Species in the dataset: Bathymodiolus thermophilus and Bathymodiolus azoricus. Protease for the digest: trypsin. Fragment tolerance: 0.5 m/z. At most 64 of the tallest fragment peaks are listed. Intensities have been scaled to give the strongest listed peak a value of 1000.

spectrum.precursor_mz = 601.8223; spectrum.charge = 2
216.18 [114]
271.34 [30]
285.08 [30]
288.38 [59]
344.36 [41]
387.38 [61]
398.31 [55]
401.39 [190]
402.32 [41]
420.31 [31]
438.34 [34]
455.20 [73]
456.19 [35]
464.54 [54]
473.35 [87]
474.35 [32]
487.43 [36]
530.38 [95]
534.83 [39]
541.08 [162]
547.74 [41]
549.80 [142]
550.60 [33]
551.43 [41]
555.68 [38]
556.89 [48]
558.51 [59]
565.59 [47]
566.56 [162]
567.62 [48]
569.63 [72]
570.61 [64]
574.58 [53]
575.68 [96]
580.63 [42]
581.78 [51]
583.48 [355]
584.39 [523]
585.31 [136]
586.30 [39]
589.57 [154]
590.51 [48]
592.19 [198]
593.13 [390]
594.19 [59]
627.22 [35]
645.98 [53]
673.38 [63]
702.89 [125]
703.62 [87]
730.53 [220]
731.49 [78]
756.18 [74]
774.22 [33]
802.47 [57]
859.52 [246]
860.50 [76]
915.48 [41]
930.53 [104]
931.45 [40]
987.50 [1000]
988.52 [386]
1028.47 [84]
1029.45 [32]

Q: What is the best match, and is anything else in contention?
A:
* SKGAEEAEIIR	firm, 99%

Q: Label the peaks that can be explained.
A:
987.50 y9
584.39 b6-H2O or y5-NH3
593.13 parent-H2O++
988.52 y9 isotope
859.52 y7
730.53 y6
401.39 y3
216.18 b2
930.53 y8
530.38 y4
473.35 b5
1028.47 b10
731.49 y6 isotope
860.50 y7 isotope
455.20 b5-H2O
673.38 b7
288.38 y2
802.47 b8
915.48 b9
344.36 b4
402.32 y3 isotope
931.45 y8 isotope
1029.45 b10 isotope
474.35 b5 isotope

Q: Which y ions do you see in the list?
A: y2, y3, y4, y6, y7, y8 and y9.

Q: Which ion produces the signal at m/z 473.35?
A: m/z 473.35 represents b5, namely the first 5 residues (SKGAE), charge 1+.

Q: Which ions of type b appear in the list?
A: b2, b4, b5, b7, b8, b9 and b10.